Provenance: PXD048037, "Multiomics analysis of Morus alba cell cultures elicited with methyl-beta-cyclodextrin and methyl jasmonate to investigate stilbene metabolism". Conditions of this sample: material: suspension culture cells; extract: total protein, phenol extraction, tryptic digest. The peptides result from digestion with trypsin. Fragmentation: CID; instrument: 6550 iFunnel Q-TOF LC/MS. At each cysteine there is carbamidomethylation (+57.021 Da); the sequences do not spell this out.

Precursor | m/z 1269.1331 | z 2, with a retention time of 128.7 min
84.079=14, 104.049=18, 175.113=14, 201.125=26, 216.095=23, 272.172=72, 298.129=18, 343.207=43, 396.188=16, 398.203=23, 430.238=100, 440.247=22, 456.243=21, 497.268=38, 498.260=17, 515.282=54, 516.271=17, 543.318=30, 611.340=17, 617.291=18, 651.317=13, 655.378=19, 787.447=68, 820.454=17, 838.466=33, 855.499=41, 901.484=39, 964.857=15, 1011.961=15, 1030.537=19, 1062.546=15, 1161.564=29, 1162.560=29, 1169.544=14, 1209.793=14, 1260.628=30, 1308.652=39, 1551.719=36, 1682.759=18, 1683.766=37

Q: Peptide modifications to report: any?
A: No modifications to list.

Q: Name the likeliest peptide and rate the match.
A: SLSQVLNLMDQFMENPFLSAPR - 99%

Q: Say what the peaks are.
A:
272.172	y2
343.207	y3
430.238	y4
543.318	y5
787.447	y7
901.484	y8
1030.537	y9
1161.564	y10
1308.652	y11
1551.719	y13
1682.759	y14
201.125	b2
515.282	b5
855.499	b8
398.203	b4-H2O
497.268	b5-H2O
498.260	b5-NH3
611.340	b6-NH3
838.466	b8-NH3
1260.628	prec-NH3²⁺
1162.560	y10 isotope

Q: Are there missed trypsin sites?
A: Missed cleavages: none.